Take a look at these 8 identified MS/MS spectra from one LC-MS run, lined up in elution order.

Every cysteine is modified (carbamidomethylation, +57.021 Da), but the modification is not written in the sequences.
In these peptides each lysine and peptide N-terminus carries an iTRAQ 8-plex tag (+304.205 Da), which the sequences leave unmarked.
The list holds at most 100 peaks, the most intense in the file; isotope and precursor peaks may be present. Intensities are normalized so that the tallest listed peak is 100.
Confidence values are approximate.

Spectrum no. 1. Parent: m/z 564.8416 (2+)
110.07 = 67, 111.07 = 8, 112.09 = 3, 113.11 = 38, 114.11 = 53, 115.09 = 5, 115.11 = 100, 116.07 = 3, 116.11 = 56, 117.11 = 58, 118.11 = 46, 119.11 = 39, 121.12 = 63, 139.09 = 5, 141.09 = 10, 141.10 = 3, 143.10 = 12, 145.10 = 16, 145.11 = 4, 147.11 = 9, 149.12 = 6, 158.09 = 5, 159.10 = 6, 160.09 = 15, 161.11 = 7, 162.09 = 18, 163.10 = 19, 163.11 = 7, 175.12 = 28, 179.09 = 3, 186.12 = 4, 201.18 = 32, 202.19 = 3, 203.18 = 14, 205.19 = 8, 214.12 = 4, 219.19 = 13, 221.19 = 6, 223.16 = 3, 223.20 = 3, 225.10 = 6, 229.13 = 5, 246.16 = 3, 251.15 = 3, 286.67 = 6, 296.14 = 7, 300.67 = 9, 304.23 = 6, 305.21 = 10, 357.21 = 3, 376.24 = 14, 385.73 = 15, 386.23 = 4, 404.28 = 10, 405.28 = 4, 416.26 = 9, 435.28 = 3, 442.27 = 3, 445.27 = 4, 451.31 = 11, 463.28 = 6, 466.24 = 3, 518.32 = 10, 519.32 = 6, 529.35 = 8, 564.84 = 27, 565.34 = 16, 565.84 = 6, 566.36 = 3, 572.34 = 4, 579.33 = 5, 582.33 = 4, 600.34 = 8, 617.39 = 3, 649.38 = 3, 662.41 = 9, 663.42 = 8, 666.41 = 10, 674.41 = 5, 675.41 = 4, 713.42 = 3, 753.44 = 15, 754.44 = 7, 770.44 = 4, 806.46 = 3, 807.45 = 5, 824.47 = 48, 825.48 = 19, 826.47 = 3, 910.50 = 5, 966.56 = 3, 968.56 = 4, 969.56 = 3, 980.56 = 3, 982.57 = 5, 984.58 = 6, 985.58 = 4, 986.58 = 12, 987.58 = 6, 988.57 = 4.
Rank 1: ASHLGLAR (confidence 99%)
Mods: only the fixed ones
Formula: C42[13C]7H85N16[15N]O13
Calculated monoisotopic mass: 1127.6718 Da
Matched intensity: 61%
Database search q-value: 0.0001
Species: Homo sapiens
Peak labels:
110.07,Imm-H
111.07,Imm-H 13C
112.09,Imm-R-NH3
113.11,tag reporter
114.11,tag reporter
115.11,tag reporter
116.11,tag reporter
117.11,tag reporter
118.11,tag reporter
119.11,tag reporter
121.12,tag reporter
158.09,y1-NH3
175.12,y1
229.13,y2-NH3
246.16,y2
305.21,intact tag
357.21,b4 2+
376.24,b1
385.73,b5 2+
386.23,b5 2+ 13C
416.26,y4
435.28,a2
442.27,b6 2+
445.27,b2-H2O
463.28,b2
529.35,y5
564.84,p 2+
565.34,p 2+ 13C
565.84,p 2+ 13C2
572.34,a3
582.33,b3-H2O
600.34,b3
649.38,y6-NH3
666.41,y6
713.42,b4
753.44,y7
754.44,y7 13C
770.44,b5

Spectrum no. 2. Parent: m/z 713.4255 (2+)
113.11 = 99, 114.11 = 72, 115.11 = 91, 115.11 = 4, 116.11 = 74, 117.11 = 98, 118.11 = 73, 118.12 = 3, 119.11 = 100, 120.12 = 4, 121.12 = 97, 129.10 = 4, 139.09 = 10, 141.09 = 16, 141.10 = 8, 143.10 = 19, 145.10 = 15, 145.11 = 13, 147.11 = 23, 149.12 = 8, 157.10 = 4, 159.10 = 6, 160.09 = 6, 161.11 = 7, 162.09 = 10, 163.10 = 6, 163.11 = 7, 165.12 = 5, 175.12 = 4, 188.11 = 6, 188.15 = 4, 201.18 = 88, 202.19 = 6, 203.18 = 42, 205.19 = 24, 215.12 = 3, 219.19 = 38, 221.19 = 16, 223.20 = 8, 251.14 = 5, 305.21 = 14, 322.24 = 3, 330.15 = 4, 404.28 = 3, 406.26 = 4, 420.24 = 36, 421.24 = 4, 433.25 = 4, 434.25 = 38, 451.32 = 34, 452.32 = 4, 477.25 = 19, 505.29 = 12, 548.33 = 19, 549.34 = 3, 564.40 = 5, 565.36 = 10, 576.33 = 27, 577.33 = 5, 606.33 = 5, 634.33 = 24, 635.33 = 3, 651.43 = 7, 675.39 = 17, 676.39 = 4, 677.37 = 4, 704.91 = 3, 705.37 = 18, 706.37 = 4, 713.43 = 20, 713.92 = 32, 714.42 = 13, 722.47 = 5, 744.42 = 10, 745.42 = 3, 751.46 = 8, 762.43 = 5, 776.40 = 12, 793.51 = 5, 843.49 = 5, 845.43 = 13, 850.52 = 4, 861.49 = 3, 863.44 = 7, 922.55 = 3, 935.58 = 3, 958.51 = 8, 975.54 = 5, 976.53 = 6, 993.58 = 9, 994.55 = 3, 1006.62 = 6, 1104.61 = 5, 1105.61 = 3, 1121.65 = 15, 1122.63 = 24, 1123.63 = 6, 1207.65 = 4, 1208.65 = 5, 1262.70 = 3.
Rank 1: DGVVSVNK (confidence 99%)
Mods: only the fixed ones
Formula: C48[13C]14H108N16[15N]2O19
Calculated monoisotopic mass: 1424.8449 Da
Matched intensity: 58%
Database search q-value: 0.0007
Species: Homo sapiens
Peak labels:
113.11,tag reporter
114.11,tag reporter
115.11,tag reporter
115.11,tag reporter
116.11,tag reporter
117.11,tag reporter
118.11,tag reporter
118.12,tag reporter
119.11,tag reporter
120.12,tag reporter
121.12,tag reporter
305.21,intact tag
420.24,b1
421.24,b1 13C
451.32,y1
452.32,y1 13C
477.25,b2
548.33,a3
549.34,a3 13C
565.36,y2
576.33,b3
577.33,b3 13C
675.39,b4
676.39,b4 13C
704.91,p-NH3 2+
713.43,p 2+
744.42,b5-H2O
745.42,b5-H2O 13C
751.46,y4
762.43,b5
843.49,b6-H2O
850.52,y5
861.49,b6
958.51,b7-NH3
975.54,b7
1006.62,y7

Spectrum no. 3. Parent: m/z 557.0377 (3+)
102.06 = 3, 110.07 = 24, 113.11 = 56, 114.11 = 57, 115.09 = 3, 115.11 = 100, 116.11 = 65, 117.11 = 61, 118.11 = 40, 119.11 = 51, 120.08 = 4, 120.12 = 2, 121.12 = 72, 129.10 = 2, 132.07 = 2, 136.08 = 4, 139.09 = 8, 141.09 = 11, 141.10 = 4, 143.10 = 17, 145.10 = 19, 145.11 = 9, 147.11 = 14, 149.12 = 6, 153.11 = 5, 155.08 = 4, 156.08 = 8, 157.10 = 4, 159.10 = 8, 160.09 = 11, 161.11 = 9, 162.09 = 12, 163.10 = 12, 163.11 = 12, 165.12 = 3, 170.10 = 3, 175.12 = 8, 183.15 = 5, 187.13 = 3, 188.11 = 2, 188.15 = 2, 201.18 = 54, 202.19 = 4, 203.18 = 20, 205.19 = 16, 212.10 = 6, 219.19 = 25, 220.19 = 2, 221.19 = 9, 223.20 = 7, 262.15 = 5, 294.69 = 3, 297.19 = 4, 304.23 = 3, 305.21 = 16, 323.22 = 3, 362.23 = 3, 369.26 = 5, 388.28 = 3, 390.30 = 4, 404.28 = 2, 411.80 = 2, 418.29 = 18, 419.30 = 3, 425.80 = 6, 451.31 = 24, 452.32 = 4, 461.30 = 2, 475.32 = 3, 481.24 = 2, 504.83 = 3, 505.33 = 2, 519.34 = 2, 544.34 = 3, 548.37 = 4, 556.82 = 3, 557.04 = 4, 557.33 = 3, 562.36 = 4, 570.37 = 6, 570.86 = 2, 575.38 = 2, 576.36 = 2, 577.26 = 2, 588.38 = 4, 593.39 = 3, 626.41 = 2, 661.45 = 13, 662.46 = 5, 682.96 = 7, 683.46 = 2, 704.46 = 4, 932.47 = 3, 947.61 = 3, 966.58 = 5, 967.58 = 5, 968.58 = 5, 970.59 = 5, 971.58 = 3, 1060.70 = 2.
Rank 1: ITGKPIK (confidence 90%)
Mods: only the fixed ones
Formula: C56[13C]21H137N18[15N]3O18
Calculated monoisotopic mass: 1668.1066 Da
Matched intensity: 55%
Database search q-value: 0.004
Peak labels:
113.11,tag reporter
114.11,tag reporter
115.11,tag reporter
116.11,tag reporter
117.11,tag reporter
118.11,tag reporter
119.11,tag reporter
120.12,tag reporter
121.12,tag reporter
305.21,intact tag
390.30,a1
418.29,b1
419.30,b1 13C
451.31,y1
452.32,y1 13C
504.83,b4 2+
505.33,b4 2+ 13C
519.34,b2
557.04,p 3+
576.36,b3
626.41,y6 2+
661.45,y3
662.46,y3 13C

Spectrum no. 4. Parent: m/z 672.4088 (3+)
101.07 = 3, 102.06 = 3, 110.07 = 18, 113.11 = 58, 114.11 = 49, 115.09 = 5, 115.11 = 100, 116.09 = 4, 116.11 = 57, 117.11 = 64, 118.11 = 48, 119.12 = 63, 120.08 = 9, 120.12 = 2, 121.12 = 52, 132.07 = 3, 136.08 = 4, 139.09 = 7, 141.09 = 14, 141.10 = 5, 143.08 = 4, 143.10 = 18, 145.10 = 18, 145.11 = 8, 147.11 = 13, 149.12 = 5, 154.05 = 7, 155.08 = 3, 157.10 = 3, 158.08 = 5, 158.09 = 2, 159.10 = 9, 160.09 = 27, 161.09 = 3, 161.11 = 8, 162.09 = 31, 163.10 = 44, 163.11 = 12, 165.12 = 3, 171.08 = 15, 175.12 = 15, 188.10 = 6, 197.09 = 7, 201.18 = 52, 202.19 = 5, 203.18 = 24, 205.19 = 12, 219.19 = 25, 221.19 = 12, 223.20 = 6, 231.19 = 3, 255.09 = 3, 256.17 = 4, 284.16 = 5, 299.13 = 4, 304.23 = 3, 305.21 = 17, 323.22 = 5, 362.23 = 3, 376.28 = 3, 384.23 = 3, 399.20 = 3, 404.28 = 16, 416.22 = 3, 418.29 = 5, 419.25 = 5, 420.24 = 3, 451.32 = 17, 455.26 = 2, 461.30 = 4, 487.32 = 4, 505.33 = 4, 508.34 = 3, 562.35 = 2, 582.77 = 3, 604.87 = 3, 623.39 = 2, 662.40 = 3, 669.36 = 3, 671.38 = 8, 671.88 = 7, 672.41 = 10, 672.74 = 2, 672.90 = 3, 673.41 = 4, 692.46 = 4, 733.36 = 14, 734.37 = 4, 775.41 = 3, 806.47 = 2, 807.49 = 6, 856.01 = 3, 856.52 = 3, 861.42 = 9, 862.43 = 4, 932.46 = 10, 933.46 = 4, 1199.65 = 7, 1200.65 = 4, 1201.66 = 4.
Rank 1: VTVGKDDIQK (confidence 90%)
Mods: only the fixed ones
Formula: C68[13C]21H155N22[15N]3O26
Calculated monoisotopic mass: 2014.2191 Da
Matched intensity: 48%
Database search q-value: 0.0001
Species: Homo sapiens
Peak labels:
101.07,Imm-Q
113.11,tag reporter
114.11,tag reporter
115.11,tag reporter
116.11,tag reporter
117.11,tag reporter
118.11,tag reporter
119.12,tag reporter
120.12,tag reporter
121.12,tag reporter
305.21,intact tag
376.28,a1
404.28,b1
451.32,y1
487.32,b2-H2O
505.33,b2
562.35,y2-NH3
604.87,b6 2+
672.41,p 3+
692.46,y3
806.47,y9 2+
807.49,y4

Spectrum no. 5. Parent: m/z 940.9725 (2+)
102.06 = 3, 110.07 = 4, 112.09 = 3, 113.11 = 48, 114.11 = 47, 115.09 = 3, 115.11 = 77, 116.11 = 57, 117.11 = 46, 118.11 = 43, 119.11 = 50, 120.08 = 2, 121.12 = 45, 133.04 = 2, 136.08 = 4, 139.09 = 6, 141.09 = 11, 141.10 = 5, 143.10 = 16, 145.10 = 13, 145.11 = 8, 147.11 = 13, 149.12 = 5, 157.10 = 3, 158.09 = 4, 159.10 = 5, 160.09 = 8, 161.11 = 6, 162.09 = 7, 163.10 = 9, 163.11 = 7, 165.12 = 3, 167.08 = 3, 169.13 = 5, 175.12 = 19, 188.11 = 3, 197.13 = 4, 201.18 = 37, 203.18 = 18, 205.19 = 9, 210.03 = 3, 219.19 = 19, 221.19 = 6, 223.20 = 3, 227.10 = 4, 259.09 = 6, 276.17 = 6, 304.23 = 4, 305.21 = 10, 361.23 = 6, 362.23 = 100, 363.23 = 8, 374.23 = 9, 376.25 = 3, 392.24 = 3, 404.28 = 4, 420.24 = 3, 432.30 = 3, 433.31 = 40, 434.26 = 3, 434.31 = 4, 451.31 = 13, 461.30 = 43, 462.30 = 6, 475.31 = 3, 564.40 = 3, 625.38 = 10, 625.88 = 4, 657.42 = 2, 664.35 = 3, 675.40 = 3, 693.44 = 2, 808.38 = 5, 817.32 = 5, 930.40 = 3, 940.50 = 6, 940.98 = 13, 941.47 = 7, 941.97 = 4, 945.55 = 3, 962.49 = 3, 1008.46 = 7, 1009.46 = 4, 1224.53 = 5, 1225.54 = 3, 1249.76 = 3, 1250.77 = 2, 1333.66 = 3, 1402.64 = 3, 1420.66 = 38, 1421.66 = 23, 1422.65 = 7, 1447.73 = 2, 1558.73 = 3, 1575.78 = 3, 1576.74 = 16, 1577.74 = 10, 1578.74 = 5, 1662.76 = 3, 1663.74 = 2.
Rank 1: GVPVSEAECTAMGLR (confidence 99%)
Mods: only the fixed ones
Formula: C71[13C]7H133N22[15N]O26S2
Calculated monoisotopic mass: 1879.9439 Da
Matched intensity: 64%
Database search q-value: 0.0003
Peak labels:
102.06,Imm-E
112.09,Imm-R-NH3
113.11,tag reporter
114.11,tag reporter
115.11,tag reporter
116.11,tag reporter
117.11,tag reporter
118.11,tag reporter
119.11,tag reporter
121.12,tag reporter
133.04,Imm-C(cam)
158.09,y1-NH3
175.12,y1
362.23,b1
363.23,b1 13C
433.31,a2
434.31,a2 13C
461.30,b2
462.30,b2 13C
657.42,b4
808.38,y7
940.98,p 2+
941.47,p 2+ 13C
941.97,p 2+ 13C2
1008.46,y9
1009.46,y9 13C
1224.53,y11
1225.54,y11 13C
1402.64,y13-H2O
1420.66,y13
1421.66,y13 13C
1422.65,y13 13C2

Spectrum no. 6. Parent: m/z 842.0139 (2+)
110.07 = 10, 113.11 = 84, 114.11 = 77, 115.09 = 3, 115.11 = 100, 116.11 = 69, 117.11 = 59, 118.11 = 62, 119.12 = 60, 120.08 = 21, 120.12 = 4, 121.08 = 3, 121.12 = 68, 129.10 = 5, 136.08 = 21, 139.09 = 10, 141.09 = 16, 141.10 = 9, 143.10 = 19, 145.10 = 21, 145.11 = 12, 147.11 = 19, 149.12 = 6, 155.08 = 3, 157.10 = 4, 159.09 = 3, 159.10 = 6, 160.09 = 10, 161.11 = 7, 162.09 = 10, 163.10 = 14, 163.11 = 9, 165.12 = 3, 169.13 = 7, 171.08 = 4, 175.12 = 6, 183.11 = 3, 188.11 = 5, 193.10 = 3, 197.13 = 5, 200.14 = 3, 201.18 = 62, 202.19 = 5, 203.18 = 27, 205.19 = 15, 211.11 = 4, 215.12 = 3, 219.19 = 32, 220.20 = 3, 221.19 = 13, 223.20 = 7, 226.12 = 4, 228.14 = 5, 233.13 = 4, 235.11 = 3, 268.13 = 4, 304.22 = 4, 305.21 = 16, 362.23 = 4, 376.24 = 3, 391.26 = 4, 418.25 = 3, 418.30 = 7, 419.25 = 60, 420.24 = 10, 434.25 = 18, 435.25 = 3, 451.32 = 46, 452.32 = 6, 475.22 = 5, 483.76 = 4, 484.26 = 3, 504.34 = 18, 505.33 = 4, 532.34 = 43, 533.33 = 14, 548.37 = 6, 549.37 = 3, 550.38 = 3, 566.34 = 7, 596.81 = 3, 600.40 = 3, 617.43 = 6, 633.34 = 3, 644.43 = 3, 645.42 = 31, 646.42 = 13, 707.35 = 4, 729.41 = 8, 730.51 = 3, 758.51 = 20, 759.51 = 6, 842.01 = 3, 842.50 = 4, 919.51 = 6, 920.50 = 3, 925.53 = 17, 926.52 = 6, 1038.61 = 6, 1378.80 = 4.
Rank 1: NIILPVYDK (confidence 99%)
Mods: only the fixed ones
Formula: C65[13C]14H131N17[15N]2O20
Calculated monoisotopic mass: 1682.0228 Da
Matched intensity: 60%
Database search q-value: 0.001
Species: Homo sapiens
Peak labels:
113.11,tag reporter
114.11,tag reporter
115.11,tag reporter
116.11,tag reporter
117.11,tag reporter
118.11,tag reporter
119.12,tag reporter
120.12,tag reporter
121.12,tag reporter
136.08,Imm-Y
305.21,intact tag
391.26,a1
419.25,b1
451.32,y1
452.32,y1 13C
475.22,int(PVYD)
504.34,a2
532.34,b2
566.34,y2
617.43,a3
645.42,b3
729.41,y3
730.51,a4
758.51,b4
759.51,b4 13C
925.53,y5
1038.61,y6

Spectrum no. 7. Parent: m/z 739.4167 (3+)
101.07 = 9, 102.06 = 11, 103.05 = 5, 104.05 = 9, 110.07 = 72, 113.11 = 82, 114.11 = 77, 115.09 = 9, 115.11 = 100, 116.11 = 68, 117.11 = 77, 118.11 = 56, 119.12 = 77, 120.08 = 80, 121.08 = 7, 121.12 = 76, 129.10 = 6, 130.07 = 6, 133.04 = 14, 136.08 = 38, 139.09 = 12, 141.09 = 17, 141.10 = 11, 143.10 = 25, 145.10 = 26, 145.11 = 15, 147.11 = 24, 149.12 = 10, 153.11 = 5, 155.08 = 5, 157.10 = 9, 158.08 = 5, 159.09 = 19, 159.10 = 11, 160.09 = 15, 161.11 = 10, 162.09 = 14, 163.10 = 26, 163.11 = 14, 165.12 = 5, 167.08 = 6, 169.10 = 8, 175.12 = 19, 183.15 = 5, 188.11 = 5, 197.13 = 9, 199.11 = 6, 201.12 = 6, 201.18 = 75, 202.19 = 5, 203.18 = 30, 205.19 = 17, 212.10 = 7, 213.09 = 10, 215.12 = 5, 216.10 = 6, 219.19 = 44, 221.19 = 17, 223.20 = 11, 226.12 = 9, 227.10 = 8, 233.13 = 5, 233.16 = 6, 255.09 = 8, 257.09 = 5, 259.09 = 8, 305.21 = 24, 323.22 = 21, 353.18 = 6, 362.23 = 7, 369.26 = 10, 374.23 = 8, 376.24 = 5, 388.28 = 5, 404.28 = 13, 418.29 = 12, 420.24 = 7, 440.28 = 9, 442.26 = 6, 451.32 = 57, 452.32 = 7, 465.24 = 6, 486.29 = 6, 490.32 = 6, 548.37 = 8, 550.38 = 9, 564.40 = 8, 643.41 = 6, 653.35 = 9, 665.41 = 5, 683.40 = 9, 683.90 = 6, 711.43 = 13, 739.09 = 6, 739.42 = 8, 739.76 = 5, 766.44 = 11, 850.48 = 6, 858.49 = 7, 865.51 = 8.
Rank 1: SNFLVLCYLHDVK (confidence 98%)
Mods: only the fixed ones
Formula: C88[13C]14H162N24[15N]2O26S
Calculated monoisotopic mass: 2215.2285 Da
Matched intensity: 45%
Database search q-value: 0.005
Species: Homo sapiens
Peak labels:
110.07,Imm-H
113.11,tag reporter
114.11,tag reporter
115.11,tag reporter
116.11,tag reporter
117.11,tag reporter
118.11,tag reporter
119.12,tag reporter
121.12,tag reporter
133.04,Imm-C(cam)
136.08,Imm-Y
451.32,y1
550.38,y2
653.35,b3
665.41,y3
766.44,b4
865.51,b5

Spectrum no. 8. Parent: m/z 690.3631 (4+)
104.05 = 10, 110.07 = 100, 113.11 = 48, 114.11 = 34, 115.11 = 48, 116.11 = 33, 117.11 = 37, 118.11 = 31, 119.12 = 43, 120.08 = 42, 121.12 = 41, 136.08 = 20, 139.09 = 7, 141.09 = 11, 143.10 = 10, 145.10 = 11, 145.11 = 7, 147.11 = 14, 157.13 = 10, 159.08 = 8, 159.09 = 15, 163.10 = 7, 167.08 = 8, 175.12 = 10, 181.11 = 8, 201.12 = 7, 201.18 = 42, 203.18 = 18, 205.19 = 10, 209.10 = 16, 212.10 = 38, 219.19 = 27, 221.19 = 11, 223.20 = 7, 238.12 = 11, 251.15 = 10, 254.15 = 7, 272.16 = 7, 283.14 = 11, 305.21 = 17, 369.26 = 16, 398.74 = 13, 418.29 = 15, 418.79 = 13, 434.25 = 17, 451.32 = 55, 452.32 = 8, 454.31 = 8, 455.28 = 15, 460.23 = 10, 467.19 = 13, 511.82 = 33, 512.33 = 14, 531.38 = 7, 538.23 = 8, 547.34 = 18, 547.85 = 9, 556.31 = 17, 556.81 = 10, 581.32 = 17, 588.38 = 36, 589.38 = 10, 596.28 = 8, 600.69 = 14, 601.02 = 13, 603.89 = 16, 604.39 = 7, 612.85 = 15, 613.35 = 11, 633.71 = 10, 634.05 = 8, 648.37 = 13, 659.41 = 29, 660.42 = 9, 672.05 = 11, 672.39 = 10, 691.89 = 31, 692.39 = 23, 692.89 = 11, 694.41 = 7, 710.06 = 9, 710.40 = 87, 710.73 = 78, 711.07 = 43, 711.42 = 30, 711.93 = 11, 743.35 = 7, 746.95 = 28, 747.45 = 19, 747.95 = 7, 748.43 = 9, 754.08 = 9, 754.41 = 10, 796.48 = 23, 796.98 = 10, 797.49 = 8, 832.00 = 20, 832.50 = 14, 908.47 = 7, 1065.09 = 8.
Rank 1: EFLQNLDALHDHLATIYPGMR (confidence 90%)
Mods: only the fixed ones
Formula: C117[13C]7H192N33[15N]O35S
Calculated monoisotopic mass: 2757.4215 Da
Matched intensity: 28%
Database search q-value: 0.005
Species: Homo sapiens
Peak labels:
104.05,Imm-M
110.07,Imm-H
113.11,tag reporter
114.11,tag reporter
115.11,tag reporter
116.11,tag reporter
117.11,tag reporter
118.11,tag reporter
119.12,tag reporter
121.12,tag reporter
136.08,Imm-Y
175.12,y1
305.21,intact tag
434.25,b1
460.23,y4
581.32,b2
694.41,b3
908.47,y8

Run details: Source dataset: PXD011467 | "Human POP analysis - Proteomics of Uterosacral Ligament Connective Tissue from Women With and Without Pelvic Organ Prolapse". The sample was sourced from Homo sapiens. Experimental condition: material: uterosacral ligament connective tissue. The protease here was trypsin. The spectra were recorded on Q Exactive.